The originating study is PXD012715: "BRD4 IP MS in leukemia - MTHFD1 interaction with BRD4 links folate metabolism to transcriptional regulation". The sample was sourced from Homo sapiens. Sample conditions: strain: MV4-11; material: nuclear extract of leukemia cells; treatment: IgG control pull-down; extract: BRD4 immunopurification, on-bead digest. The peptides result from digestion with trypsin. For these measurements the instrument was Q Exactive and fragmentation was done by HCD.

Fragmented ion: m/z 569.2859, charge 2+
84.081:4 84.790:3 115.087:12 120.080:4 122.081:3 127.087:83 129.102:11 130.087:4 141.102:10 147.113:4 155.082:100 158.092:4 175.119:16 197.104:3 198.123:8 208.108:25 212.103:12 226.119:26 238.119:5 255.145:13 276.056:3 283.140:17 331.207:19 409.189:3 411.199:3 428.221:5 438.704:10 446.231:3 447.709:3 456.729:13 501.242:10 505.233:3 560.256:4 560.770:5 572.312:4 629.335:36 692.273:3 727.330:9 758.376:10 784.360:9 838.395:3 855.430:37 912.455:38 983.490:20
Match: GPAGPQ[+0.9840]GPRGDK (confidence 99%)
Mods: deamidation on Q6; Elemental formula: C47H76N16O17; Mass error: -0.2 ppm; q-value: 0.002; Protein match: Collagen alpha-1(I) chain (COL1A1, P02452); Position in protein: 1085-1096; Organism: Homo sapiens; Residues the ladder does not order: G1-P2, P8-D11
Fragment ions:
imm. K-NH3	84.081
a2	127.087
y1-H2O	129.102
y1-NH3	130.087
y1	147.113
b2	155.082
a3	198.123
b3-H2O	208.108
b3	226.119
a4	255.145
b4	283.140
y8^2	428.221
y9^2	456.729
precursor-NH3^2	560.770
y5	572.312
y6	629.335
y7	758.376
y8-NH3	838.395
y8	855.430
y9	912.455
y10	983.490